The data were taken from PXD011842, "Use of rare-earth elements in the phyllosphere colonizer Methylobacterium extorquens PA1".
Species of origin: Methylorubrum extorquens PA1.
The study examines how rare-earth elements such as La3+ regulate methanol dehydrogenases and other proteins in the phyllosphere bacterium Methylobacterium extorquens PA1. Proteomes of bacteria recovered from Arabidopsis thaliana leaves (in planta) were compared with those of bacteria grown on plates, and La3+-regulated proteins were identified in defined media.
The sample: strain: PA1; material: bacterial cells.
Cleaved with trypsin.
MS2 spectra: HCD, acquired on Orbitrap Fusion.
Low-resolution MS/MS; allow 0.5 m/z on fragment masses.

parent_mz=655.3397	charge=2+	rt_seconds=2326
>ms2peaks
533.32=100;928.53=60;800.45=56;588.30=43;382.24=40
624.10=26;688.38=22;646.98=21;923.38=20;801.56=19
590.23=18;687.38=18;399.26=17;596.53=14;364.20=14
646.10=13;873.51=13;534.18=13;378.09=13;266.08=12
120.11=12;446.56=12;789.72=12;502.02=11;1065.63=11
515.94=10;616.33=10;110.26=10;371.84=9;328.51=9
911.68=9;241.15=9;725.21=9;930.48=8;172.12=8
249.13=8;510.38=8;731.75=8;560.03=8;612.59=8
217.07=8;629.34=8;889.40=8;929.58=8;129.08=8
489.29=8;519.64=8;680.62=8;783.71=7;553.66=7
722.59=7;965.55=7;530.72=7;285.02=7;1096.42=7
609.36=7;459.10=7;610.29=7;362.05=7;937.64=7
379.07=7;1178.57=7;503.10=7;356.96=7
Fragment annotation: 588.30 y4, 687.38 y5, 800.45 y6, 928.53 y7, 1065.63 y8, 533.32 y8^2, 1178.57 y9, 382.24 b3, 510.38 b4, 722.59 b6, 364.20 b3-18, 217.07 a2, 801.56 y6 M+1, 929.58 y7 M+1
Match: MIHQLVYYSR
Match confidence: confident, 99%
Alternatives: -
Chemical formula: C60H92N16O15S; Precursor mass error: -0.0 ppm; Bonds covered: 6 of 9